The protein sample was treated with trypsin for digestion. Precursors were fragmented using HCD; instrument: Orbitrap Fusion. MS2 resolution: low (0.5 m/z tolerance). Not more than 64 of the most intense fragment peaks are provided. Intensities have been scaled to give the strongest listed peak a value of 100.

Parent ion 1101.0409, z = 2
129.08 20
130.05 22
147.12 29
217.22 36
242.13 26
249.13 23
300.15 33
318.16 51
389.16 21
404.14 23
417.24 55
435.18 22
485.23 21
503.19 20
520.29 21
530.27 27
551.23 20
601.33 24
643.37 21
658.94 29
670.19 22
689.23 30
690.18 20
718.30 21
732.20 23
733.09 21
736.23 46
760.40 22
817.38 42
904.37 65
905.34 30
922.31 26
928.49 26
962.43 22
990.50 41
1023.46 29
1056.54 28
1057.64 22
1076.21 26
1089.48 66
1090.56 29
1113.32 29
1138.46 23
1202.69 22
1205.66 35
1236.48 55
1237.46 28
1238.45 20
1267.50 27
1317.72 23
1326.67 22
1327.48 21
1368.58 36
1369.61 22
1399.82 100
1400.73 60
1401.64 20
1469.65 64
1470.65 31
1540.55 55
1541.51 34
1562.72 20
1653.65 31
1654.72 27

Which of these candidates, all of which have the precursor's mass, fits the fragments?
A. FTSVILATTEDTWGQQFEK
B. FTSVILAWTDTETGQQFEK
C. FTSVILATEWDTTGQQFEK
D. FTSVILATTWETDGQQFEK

A, i.e. FTSVILATTEDTWGQQFEK.

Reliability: 99%
Assigned peaks: 129.08 is y1-18; 130.05 is y1-17; 147.12 is y1; 249.13 is b2; 318.16 is b3-18; 417.24 is b4-18; 435.18 is b4; 520.29 is a5; 530.27 is b5-18; 551.23 is y4; 643.37 is b6-18; 718.30 is y6-18; 732.20 is b7; 736.23 is y6; 922.31 is y7; 1023.46 is y8; 1138.46 is y9; 1267.50 is y10; 1368.58 is y11; 1369.61 is y11+i; 1469.65 is y12; 1470.65 is y12+i; 1540.55 is y13; 1541.51 is y13+i; 1653.65 is y14; 1654.72 is y14+i